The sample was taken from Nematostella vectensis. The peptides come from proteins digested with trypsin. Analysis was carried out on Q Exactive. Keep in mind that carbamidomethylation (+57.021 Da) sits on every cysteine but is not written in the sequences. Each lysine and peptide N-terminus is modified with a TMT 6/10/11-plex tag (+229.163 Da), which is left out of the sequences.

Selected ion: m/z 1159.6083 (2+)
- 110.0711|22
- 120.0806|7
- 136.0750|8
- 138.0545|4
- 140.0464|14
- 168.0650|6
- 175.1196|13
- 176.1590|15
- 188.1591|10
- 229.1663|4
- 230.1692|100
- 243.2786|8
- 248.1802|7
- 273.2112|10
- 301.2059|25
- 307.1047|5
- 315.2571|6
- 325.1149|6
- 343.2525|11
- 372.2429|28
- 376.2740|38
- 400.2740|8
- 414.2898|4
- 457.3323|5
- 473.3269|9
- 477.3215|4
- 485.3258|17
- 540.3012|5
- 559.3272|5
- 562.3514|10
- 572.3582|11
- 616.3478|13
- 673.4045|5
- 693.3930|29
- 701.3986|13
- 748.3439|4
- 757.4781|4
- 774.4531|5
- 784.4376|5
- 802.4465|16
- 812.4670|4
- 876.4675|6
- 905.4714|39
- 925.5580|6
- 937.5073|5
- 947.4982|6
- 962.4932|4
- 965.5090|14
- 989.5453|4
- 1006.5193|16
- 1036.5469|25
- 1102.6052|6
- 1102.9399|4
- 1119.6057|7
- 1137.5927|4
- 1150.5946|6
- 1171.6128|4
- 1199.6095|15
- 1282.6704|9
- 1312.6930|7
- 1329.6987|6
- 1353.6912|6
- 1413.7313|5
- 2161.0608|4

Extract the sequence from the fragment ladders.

The 2+ precursor ion, m/z 1159.6083, has neutral mass 2317.202 Da.

y series, C-terminal residue first, counted from water plus a proton (19.018):
y1 376.2740: +357.2562 = K(+229.16)
y2 562.3514: +186.0774 = W
y3 693.3930: +131.0416 = M
y5 905.4714: +212.0784 = a mass that would fit D + P
y6 1006.5193: +101.0479 = T
y7 1119.6057: +113.0864 = L/I
y8 1282.6704: +163.0647 = Y
y9 1353.6912: +71.0208 = A
MH+ minus the last y ion: 964.52 = a gap that this step does not resolve

The b series goes from the N-terminus, and its starting value is a proton (1.007):
b1 301.2059: +300.1986 = A with the terminal +229.16
b2 372.2429: +71.0370 = A
b3 485.3258: +113.0829 = L/I
b4 572.3582: +87.0324 = S
b5 701.3986: +129.0404 = E
b6 802.4465: +101.0479 = T
b7 965.5090: +163.0625 = Y
b8 1036.5469: +71.0379 = A
b9 1199.6095: +163.0626 = Y
b10 1312.6930: +113.0835 = L/I
b11 1413.7313: +101.0383 = T

These steps get as far as AALSETYAYLT(212.0784 Da)MWK, leaving the gaps open. L = Leu or Ile.

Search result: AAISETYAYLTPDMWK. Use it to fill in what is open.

PD accounts for the 212.0784 gap (calc. 212.080).
Whole peptide: calculated 2317.207 Da, measured 2317.202.

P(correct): 0.99
Interpreted peaks: 136.0750 = immonium Y; 230.1692 = tag ion; 273.2112 = a1; 301.2059 = b1; 372.2429 = b2; 376.2740 = y1; 457.3323 = a3; 485.3258 = b3; 562.3514 = y2; 572.3582 = b4; 673.4045 = a5; 693.3930 = y3; 701.3986 = b5; 774.4531 = a6; 784.4376 = b6-H2O; 802.4465 = b6; 905.4714 = y5; 947.4982 = b7-H2O; 965.5090 = b7; 1006.5193 = y6; 1036.5469 = b8; 1119.6057 = y7; 1150.5946 = parent-H2O^2; 1171.6128 = a9; 1199.6095 = b9; 1282.6704 = y8; 1312.6930 = b10; 1353.6912 = y9; 1413.7313 = b11